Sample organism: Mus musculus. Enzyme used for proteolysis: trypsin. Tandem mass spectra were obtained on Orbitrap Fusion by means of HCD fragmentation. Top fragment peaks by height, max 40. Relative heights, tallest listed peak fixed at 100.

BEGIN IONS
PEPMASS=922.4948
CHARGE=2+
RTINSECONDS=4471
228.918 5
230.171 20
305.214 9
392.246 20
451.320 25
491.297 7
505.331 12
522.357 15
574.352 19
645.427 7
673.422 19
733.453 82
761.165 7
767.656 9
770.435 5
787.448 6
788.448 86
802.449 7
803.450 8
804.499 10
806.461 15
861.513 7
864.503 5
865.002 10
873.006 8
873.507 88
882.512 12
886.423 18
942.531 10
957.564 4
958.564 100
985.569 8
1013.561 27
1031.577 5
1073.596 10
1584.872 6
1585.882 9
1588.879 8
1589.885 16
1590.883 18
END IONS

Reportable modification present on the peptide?
Yes, modified as follows: a TMTpro tag on the N-terminus, phosphorylation on S3 and a TMTpro tag on K12.

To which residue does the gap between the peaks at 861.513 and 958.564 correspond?
Delta = 97.051; match: proline (P) (residue mass 97.053).

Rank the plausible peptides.
[+304.2071]-SLS[+79.9663]VDPGAPNAK[+304.2071] 0.99

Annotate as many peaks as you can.
y1 = 451.320; y2 = 522.357; y4 = 733.453; y6 = 861.513; y7 = 958.564; y8 = 1073.596; b1 = 392.246; b2 = 505.331; b5 = 886.423; b3-H3PO4 = 574.352; b4-H3PO4 = 673.422; b5-H3PO4 = 788.448; b8-H3PO4 = 1013.561; parent-H3PO4^2+ = 873.507; whole tag = 305.214

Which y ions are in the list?
y1, y2, y4, y6, y7 and y8.

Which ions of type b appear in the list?
b1, b2 and b5.

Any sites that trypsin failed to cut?
The peptide contains none.